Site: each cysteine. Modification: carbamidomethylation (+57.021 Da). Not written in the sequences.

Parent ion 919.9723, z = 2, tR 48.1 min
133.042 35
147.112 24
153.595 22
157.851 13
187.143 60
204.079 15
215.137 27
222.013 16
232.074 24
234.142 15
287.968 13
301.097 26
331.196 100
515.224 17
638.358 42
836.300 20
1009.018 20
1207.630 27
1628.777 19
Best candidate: TLCASVNEQVVHGIPSK
P(correct): 0.90
Other possibilities: none in contention
Mods: only the fixed ones
Molecular formula: C78H131N23O26S
Share of listed intensity explained: 72%
Backbone bonds with an ion: 6 of 16
Organism: Nitrospira moscoviensis
Ions assigned: 133.042 imm. C(cam) | 147.112 y1 | 187.143 a2 | 204.079 internal CA-CO | 215.137 b2 | 232.074 internal CA | 234.142 y2 | 331.196 y3 | 515.224 b5-H2O | 638.358 y6 | 1207.630 y11

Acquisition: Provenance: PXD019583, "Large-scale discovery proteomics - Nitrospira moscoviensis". The sample material stems from Nitrospira moscoviensis. The proteins underwent trypsin digestion. Instrument | Q Exactive.